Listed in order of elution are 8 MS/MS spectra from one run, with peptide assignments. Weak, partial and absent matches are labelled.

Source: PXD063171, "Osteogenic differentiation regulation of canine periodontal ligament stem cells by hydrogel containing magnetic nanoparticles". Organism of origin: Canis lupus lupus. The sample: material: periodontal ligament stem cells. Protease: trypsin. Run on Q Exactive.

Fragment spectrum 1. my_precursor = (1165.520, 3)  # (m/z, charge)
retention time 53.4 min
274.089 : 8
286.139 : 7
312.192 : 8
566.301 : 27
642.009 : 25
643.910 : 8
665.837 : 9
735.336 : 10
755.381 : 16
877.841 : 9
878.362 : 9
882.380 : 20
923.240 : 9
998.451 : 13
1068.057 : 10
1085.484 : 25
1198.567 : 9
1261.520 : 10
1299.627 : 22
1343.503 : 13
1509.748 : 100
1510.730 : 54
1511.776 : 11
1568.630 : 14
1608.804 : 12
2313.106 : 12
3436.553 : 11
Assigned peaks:
m/z 566.301: y5
m/z 998.451: y9
m/z 1085.484: y10
m/z 1198.567: y11
m/z 1299.627: y12
m/z 1509.748: y14
m/z 755.381: y14(2+)
m/z 1608.804: y15
m/z 882.380: b8
m/z 1343.503: b12
m/z 286.139: internal VGE
m/z 312.192: internal PIT
Putative peptide: FC[Carbamidomethyl]ASGPYVGEDC[Carbamidomethyl]PQWMVPITISTSEDPNHAK as its M+1 isotope
Confidence: 85%
Lower-ranked matches: other (15%)
Mods: carbamidomethylation on C2 and carbamidomethylation on C12
Observed mass: 3493.538 Da (M+1 peak)

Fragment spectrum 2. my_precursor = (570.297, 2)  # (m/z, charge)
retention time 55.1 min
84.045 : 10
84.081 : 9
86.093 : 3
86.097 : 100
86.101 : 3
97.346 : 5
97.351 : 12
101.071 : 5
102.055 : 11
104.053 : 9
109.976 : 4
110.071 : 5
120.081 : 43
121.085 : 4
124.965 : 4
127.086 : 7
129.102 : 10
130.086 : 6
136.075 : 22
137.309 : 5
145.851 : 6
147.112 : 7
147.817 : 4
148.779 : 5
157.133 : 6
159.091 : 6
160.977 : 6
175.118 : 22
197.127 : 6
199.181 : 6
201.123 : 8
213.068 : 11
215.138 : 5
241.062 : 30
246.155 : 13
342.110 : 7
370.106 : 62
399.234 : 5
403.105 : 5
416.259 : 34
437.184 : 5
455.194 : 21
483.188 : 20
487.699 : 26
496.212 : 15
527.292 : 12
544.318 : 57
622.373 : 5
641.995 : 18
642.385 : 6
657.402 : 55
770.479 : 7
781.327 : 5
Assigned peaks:
m/z 175.118: y1
m/z 246.155: y2
m/z 416.259: y4
m/z 544.318: y5
m/z 657.402: y6
m/z 770.479: y7
m/z 241.062: b2
m/z 370.106: b3
m/z 483.188: b4
m/z 399.234: y4-NH3
m/z 527.292: y5-NH3
m/z 213.068: a2
m/z 342.110: a3
m/z 455.194: a4
m/z 84.045: Imm-E-H2O
m/z 86.097: Imm-L/I
m/z 101.071: Imm-Q
m/z 102.055: Imm-E
Putative peptide: C[Pyro-carbamidomethyl]PELLQGLAR
Confidence: 75%
Lower-ranked matches: other (25%)
Observed mass: 1138.579 Da

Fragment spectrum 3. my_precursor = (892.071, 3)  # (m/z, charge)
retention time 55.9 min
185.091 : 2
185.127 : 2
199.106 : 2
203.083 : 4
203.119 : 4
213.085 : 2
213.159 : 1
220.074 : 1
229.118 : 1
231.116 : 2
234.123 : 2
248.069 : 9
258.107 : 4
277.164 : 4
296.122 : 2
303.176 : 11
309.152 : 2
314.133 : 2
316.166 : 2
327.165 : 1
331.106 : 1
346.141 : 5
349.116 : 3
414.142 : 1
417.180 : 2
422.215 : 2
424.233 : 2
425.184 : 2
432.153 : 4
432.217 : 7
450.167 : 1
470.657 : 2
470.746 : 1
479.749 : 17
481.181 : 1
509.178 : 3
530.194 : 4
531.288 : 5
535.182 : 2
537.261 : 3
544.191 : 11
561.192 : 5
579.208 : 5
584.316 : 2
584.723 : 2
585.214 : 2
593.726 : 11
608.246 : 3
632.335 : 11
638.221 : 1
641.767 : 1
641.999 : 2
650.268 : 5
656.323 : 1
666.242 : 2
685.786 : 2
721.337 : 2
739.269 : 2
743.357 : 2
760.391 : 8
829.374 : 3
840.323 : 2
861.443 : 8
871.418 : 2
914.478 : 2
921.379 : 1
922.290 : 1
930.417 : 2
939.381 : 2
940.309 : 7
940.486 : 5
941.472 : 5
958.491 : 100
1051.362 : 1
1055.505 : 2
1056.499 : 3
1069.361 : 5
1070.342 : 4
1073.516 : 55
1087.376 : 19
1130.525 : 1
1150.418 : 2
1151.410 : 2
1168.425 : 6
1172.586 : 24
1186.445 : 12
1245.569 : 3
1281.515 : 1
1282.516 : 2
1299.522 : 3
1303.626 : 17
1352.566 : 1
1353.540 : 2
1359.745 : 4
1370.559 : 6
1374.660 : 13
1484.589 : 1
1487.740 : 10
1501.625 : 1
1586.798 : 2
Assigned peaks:
m/z 303.176: y2
m/z 432.217: y3
m/z 531.288: y4
m/z 632.335: y5
m/z 760.391: y6
m/z 861.443: y7
m/z 958.491: y8
m/z 479.749: y8(2+)
m/z 1073.516: y9
m/z 537.261: y9(2+)
m/z 1172.586: y10
m/z 1303.626: y11
m/z 1374.660: y12
m/z 1487.740: y13
m/z 248.069: b2
m/z 349.116: b3
m/z 450.167: b4
m/z 579.208: b5
m/z 666.242: b6
m/z 940.309: b8
m/z 1087.376: b9
m/z 1186.445: b10
m/z 1299.522: b11
m/z 1370.559: b12
m/z 422.215: y7-H2O(2+)
m/z 940.486: y8-H2O
m/z 941.472: y8-NH3
m/z 470.746: y8-H2O(2+)
m/z 1055.505: y9-H2O
m/z 1056.499: y9-NH3
m/z 331.106: b3-H2O
m/z 432.153: b4-H2O
m/z 561.192: b5-H2O
m/z 1069.361: b9-H2O
m/z 1070.342: b9-NH3
m/z 1168.425: b10-H2O
m/z 1281.515: b11-H2O
m/z 1352.566: b12-H2O
m/z 1353.540: b12-NH3
m/z 1484.589: b13-NH3
m/z 220.074: a2
m/z 185.091: internal DP-CO
m/z 185.127: internal LA
m/z 199.106: internal PT
m/z 203.083: internal AM
m/z 203.119: internal MV-CO
m/z 213.085: internal DP
m/z 213.159: internal VL
m/z 229.118: internal VE
m/z 231.116: internal MV
m/z 258.107: internal EQ
m/z 296.122: internal DPT-H2O
m/z 309.152: internal PTQ-H2O
m/z 314.133: internal DPT
m/z 316.166: internal LAM
m/z 327.165: internal PTQ
m/z 346.141: internal MVD
m/z 417.180: internal AMVD
m/z 509.178: internal SC[Carbamidomethyl]NF
m/z 656.323: internal PTQTVE
m/z 1282.516: b11-H2O 13C
Putative peptide: SC[Carbamidomethyl]TTESC[Carbamidomethyl]NFVLAMVDPTQTVEQR as its M+1 isotope
Confidence: 99%
Mods: carbamidomethylation on C2 and carbamidomethylation on C7
Observed mass: 2673.191 Da (M+1 peak)

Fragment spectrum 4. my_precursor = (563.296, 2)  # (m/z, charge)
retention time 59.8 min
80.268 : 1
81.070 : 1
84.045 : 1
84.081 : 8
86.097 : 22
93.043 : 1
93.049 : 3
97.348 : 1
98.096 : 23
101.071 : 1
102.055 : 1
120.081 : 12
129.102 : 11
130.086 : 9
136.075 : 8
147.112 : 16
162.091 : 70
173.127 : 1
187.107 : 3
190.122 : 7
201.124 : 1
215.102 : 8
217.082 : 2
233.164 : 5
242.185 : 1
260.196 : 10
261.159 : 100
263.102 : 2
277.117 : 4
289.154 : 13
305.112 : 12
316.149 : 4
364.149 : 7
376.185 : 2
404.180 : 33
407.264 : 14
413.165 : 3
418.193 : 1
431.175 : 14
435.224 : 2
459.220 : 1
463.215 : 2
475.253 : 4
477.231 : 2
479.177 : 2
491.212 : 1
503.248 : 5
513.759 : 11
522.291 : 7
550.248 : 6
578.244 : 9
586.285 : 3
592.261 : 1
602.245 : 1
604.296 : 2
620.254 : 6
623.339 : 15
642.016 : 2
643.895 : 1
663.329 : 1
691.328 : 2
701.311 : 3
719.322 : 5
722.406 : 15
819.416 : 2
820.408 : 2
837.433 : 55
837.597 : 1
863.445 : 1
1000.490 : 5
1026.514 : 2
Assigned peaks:
m/z 147.112: y1
m/z 260.196: y2
m/z 407.264: y3
m/z 522.291: y4
m/z 623.339: y5
m/z 722.406: y6
m/z 837.433: y7
m/z 1000.490: y8
m/z 289.154: b2
m/z 404.180: b3
m/z 503.248: b4
m/z 604.296: b5
m/z 719.322: b6
m/z 129.102: y1-H2O
m/z 130.086: y1-NH3
m/z 242.185: y2-H2O
m/z 819.416: y7-H2O
m/z 820.408: y7-NH3
m/z 586.285: b5-H2O
m/z 701.311: b6-H2O
m/z 98.096: a1
m/z 261.159: a2
m/z 376.185: a3
m/z 475.253: a4
m/z 691.328: a6
m/z 173.127: internal VT-CO
m/z 187.107: internal DV-CO
m/z 201.124: internal VT
m/z 215.102: internal DV
m/z 217.082: internal TD
m/z 263.102: internal DF
m/z 316.149: internal DVT
m/z 364.149: internal TDF
m/z 431.175: internal DVTD
m/z 463.215: internal VTDF
m/z 477.231: internal TDFL
m/z 84.081: Imm-K-NH3
m/z 86.097: Imm-L/I
m/z 120.081: Imm-F
m/z 136.075: Imm-Y
Putative peptide: [Delta:H(2)C(2)]-VYDVTDFLK
Confidence: 70%
Lower-ranked matches: other (30%)
Observed mass: 1124.577 Da

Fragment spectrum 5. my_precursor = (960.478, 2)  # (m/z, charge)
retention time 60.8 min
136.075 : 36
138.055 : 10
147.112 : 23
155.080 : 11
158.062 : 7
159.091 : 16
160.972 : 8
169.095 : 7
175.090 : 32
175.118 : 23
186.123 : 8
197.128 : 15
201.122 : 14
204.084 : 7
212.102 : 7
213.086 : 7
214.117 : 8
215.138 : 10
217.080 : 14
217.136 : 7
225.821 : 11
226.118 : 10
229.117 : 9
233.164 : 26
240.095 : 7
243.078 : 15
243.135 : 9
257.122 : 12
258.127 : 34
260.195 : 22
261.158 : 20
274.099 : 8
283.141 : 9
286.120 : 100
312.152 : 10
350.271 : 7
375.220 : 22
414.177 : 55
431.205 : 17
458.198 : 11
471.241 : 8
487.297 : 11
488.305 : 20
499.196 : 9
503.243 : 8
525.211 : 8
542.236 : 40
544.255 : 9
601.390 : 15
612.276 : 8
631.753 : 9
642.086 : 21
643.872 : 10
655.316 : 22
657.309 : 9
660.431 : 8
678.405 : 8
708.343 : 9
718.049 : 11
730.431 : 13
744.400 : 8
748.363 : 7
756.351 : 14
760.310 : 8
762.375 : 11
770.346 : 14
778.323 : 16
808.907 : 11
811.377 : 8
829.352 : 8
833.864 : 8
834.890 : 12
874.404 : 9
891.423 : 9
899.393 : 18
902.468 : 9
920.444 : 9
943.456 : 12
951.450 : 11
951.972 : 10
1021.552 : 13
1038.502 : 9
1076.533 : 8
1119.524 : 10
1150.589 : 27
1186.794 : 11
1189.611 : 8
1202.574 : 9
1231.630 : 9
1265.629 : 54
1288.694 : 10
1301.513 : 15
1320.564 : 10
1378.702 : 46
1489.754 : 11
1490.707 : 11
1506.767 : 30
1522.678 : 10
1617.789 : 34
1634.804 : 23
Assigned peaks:
m/z 147.112: y1
m/z 260.195: y2
m/z 375.220: y3
m/z 488.305: y4
m/z 601.390: y5
m/z 730.431: y6
m/z 1021.552: y8
m/z 1150.589: y9
m/z 1265.629: y10
m/z 1378.702: y11
m/z 1506.767: y12
m/z 1634.804: y13
m/z 158.062: b1
m/z 286.120: b2
m/z 414.177: b3
m/z 542.236: b4
m/z 655.316: b5
m/z 770.346: b6
m/z 899.393: b7
m/z 1489.754: y12-NH3
m/z 1617.789: y13-NH3
m/z 808.907: y13-H2O(2+)
m/z 525.211: b4-NH3
m/z 258.127: a2
m/z 951.450: precursor-H2O(2+)
m/z 201.122: internal LD-CO
m/z 229.117: internal LD
m/z 257.122: internal QQ
m/z 471.241: internal ELLD
m/z 136.075: Imm-Y
Putative peptide: [Delta:H(2)C(2)]-MQQQLDEYQELLDIK
Confidence: 90%
Mods: an acetaldehyde adduct on the N-terminus
Observed mass: 1918.941 Da

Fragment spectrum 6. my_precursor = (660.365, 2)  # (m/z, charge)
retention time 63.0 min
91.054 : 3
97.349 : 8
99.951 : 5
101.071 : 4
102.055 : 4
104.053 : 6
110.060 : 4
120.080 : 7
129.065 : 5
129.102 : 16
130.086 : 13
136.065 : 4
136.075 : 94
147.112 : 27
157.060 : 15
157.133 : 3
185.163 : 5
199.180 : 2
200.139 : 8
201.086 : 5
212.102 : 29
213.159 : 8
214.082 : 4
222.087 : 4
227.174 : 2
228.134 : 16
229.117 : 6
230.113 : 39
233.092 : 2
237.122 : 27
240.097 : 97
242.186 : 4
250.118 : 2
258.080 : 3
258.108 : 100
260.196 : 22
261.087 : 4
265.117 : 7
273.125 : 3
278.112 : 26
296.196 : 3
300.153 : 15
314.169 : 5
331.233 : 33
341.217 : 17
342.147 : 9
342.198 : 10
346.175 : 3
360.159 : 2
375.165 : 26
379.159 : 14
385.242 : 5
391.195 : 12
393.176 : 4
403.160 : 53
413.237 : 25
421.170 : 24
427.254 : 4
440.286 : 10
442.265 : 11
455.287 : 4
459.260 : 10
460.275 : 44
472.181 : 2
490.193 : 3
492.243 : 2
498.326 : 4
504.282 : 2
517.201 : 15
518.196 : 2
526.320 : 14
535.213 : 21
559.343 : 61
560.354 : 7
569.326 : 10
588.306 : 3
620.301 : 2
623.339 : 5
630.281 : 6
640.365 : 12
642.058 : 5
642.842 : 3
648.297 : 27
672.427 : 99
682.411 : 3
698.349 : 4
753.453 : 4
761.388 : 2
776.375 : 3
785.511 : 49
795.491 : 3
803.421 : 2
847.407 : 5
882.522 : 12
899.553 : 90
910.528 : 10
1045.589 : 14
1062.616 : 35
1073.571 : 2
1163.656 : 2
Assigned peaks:
m/z 147.112: y1
m/z 260.196: y2
m/z 331.233: y3
m/z 460.275: y4
m/z 559.343: y5
m/z 672.427: y6
m/z 785.511: y7
m/z 899.553: y8
m/z 1062.616: y9
m/z 1163.656: y10
m/z 157.060: b2
m/z 258.108: b3
m/z 421.170: b4
m/z 535.213: b5
m/z 648.297: b6
m/z 129.102: y1-H2O
m/z 130.086: y1-NH3
m/z 242.186: y2-H2O
m/z 442.265: y4-H2O
m/z 882.522: y8-NH3
m/z 1045.589: y9-NH3
m/z 240.097: b3-H2O
m/z 403.160: b4-H2O
m/z 517.201: b5-H2O
m/z 630.281: b6-H2O
m/z 129.065: a2
m/z 230.113: a3
m/z 393.176: a4
m/z 620.301: a6
m/z 185.163: internal IV-CO
m/z 199.180: internal II-CO
m/z 200.139: internal NI-CO
m/z 201.086: internal EA
m/z 213.159: internal IV
m/z 227.174: internal II
m/z 228.134: internal NI
m/z 229.117: internal VE
m/z 237.122: internal TY-CO
m/z 250.118: internal YN-CO
m/z 265.117: internal TY
m/z 278.112: internal YN
m/z 300.153: internal VEA
m/z 314.169: internal EAL
m/z 341.217: internal NII
m/z 379.159: internal TYN
m/z 391.195: internal YNI
m/z 413.237: internal IVEA
m/z 440.286: internal NIIV
m/z 455.287: internal IIVE
m/z 492.243: internal TYNI
m/z 504.282: internal YNII
m/z 102.055: Imm-E
m/z 136.075: Imm-Y
Putative peptide: [Formyl]-GATYNIIVEALK
Confidence: 90%
Mods: formylation on the N-terminus
Observed mass: 1318.715 Da

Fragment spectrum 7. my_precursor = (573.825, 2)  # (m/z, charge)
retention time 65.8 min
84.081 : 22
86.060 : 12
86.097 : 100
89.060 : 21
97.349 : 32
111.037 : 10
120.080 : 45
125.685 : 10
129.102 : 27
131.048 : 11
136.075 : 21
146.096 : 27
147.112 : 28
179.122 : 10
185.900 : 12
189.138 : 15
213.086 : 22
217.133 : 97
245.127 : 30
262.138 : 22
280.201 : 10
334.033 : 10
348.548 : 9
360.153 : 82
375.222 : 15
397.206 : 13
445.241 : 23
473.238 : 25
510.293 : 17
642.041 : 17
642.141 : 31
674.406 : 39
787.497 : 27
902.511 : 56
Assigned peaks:
m/z 147.112: y1
m/z 262.138: y2
m/z 375.222: y3
m/z 674.406: y6
m/z 787.497: y7
m/z 902.511: y8
m/z 245.127: b2
m/z 360.153: b3
m/z 473.238: b4
m/z 129.102: y1-H2O
m/z 146.096: a1
m/z 217.133: a2
m/z 445.241: a4
m/z 84.081: Imm-K-NH3
m/z 86.097: Imm-L/I
m/z 120.080: Imm-F
Putative peptide: [Delta:H(2)C(2)]-FADIVSILDK
Confidence: 85%
Lower-ranked matches: other (15%)
Mods: an acetaldehyde adduct on the N-terminus
Observed mass: 1145.635 Da

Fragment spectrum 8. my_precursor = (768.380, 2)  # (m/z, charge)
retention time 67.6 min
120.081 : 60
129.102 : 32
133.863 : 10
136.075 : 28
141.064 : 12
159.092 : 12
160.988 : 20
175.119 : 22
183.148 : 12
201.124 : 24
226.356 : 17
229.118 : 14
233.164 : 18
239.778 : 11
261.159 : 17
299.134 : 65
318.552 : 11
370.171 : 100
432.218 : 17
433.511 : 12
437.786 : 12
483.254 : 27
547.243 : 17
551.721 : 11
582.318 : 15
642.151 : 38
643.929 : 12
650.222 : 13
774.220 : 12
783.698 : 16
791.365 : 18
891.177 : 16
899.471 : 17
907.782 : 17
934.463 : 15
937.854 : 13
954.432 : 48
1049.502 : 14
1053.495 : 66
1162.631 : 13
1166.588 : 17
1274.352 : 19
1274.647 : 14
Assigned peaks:
m/z 175.119: y1
m/z 432.218: y4
m/z 547.243: y5
m/z 791.365: y7
m/z 954.432: y8
m/z 1053.495: y9
m/z 1166.588: y10
m/z 299.134: b3
m/z 370.171: b4
m/z 483.254: b5
m/z 582.318: b6
m/z 201.124: internal ID-CO
m/z 229.118: internal ID
m/z 136.075: Imm-Y
Putative peptide: [Formyl]-GVNAIVYMIDAADR
Confidence: 90%
Mods: formylation on the N-terminus
Observed mass: 1534.745 Da